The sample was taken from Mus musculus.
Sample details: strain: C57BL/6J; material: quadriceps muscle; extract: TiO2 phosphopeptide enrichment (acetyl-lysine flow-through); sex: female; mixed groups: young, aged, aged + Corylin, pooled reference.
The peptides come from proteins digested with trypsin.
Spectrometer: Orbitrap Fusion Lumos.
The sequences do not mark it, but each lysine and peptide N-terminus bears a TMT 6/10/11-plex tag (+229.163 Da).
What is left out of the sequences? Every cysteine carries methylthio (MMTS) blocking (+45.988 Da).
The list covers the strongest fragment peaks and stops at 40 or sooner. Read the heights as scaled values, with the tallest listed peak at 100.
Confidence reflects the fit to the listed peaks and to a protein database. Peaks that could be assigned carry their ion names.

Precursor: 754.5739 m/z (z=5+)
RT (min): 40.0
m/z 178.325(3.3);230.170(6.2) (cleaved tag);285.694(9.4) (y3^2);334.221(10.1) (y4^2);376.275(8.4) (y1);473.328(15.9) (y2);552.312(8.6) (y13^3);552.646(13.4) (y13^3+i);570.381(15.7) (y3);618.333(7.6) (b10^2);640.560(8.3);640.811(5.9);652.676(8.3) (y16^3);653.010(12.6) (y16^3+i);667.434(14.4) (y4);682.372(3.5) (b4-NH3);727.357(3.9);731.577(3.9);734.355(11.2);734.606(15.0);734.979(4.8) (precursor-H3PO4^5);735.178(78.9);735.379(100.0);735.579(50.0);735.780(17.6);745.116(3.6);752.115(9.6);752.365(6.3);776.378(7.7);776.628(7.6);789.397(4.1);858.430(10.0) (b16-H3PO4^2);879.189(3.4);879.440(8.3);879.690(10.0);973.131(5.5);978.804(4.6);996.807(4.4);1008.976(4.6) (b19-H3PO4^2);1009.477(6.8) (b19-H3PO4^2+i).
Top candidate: ESPRPPAAAEAPAGS[Phospho]DGEDGGRRDFVEAPPPK
Probability correct: 45%
Other candidates: ES[Phospho]PRPPAAAEAPAGSDGEDGGRRDFVEAPPPK - 15%; something unlisted - 40%
The site of the modification is ambiguous.
Neutral mass: 3767.833 Da